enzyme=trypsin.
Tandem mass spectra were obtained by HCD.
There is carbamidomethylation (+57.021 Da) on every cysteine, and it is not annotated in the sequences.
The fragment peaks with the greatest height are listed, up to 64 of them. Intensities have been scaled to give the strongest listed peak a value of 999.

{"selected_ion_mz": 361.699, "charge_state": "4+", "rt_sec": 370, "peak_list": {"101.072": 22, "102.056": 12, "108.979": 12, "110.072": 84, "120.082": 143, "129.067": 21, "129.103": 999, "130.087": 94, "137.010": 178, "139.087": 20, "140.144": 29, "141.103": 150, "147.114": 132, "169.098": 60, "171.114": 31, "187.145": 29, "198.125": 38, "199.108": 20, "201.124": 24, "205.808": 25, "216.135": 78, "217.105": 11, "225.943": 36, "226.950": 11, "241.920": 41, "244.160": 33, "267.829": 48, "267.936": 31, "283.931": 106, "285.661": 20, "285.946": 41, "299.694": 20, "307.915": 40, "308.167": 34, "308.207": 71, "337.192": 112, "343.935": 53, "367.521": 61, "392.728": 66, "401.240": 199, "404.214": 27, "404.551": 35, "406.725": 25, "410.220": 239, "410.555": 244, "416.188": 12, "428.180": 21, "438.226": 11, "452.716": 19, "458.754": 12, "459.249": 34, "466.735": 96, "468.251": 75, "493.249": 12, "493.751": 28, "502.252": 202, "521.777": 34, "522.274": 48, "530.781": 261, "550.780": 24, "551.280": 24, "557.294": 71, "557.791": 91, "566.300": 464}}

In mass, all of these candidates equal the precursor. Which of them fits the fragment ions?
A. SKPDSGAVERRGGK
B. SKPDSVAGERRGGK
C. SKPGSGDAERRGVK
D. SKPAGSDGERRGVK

SKPAGSDGERRGVK (D). b and y ions matched in the spectrum: 6 for A, 4 for B, 6 for C and 10 for D.

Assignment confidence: very strong, 99%
Annotation: 147.11 is y1, 308.21 is y5++, 205.81 is y5+++, 401.24 is y7++, 267.83 is y7+++, 458.75 is y8++, 530.78 is y10++, 566.30 is y11++, 410.22 is y12+++, 307.92 is y12++++, 216.14 is b2, 129.10 is y1-H2O, 130.09 is y1-NH3, 299.69 is y5-NH3++, 392.73 is y7-NH3++, 521.78 is y10-H2O++, 557.29 is y11-H2O++, 557.79 is y11-NH3++, 198.13 is b2-H2O, 199.11 is b2-NH3, 428.18 is int PAGSD, 102.06 is imm E, 308.17 is y12++++ iso1, 410.56 is y12+++ iso1